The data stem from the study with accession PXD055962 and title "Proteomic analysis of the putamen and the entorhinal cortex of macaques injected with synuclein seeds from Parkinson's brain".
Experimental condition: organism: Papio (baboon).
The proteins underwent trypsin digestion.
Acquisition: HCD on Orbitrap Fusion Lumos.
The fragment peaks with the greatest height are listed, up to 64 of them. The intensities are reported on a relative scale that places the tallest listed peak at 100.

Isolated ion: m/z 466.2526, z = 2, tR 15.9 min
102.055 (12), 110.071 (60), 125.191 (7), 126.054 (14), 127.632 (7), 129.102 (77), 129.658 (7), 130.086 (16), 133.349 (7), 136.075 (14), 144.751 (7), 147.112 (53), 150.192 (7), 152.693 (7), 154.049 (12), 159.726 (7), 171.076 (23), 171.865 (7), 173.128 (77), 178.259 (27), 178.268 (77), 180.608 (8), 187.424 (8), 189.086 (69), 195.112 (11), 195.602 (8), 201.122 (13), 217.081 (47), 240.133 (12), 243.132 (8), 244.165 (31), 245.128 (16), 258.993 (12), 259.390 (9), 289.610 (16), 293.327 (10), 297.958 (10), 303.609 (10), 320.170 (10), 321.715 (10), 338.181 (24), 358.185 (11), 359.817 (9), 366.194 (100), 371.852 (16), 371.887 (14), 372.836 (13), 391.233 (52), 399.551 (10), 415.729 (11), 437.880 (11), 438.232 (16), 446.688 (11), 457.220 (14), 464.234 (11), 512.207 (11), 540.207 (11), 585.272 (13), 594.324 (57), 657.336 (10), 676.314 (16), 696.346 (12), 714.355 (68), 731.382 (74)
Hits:
#1 TVHGVYQK (prob. 99%)
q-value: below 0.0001
Protein match: E3 ubiquitin-protein ligase Topors (TOPORS, A0A096P1D7)
Position in protein: 60-67
Measured neutral mass: 930.491 Da
Stretches of unproven order: G4-V5
Fragment matches:
* 147.11 = y(1)
* 438.23 = y(3)
* 594.32 = y(5)
* 731.38 = y(6)
* 366.19 = y(6)^2
* 415.73 = y(7)^2
* 201.12 = b(2)
* 338.18 = b(3)
* 657.34 = b(6)
* 129.10 = y(1)-H2O
* 130.09 = y(1)-NH3
* 714.36 = y(6)-NH3
* 320.17 = b(3)-H2O
* 173.13 = a(2)
* 457.22 = int. HGVY
* 110.07 = Imm-H
* 136.08 = Imm-Y